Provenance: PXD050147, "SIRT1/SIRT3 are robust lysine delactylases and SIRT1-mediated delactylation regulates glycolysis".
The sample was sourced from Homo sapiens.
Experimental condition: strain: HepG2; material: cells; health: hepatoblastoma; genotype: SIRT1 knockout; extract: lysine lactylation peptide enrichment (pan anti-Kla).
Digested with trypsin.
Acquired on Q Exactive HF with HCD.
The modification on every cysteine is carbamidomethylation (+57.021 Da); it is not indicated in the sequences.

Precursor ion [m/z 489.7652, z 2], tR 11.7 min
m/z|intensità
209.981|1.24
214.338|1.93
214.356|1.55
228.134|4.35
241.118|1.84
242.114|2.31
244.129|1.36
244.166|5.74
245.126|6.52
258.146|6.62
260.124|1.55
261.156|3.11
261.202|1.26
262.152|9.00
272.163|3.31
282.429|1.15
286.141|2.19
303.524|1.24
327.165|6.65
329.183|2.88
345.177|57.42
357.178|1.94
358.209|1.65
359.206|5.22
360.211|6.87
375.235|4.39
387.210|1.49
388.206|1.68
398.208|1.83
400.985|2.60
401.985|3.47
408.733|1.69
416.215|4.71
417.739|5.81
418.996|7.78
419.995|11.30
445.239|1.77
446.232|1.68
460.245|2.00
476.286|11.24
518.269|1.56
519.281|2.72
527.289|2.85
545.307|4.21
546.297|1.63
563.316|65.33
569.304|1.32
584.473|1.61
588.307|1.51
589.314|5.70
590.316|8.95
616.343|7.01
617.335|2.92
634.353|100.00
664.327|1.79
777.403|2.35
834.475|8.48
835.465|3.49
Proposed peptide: SGK[+72.0211]ASTLSR
Estimated probability: 75%
Assignments:
242.11: int(AST-H2O)
244.17: int(K[+72.0211]A-CO)
245.13: y2-NH3
258.15: int(GK[+72.0211])
260.12: int(AST)
262.15: y2
272.16: int(K[+72.0211]A)
327.17: b3-H2O
329.18: int(GK[+72.0211]A)
345.18: b3
358.21: y3-NH3
375.24: y3
398.21: b4-H2O
408.73: y7-H2O^2+
416.22: b4
417.74: y7^2+
476.29: y4
545.31: y5-H2O
563.32: y5
616.34: y6-H2O
634.35: y6
834.48: y7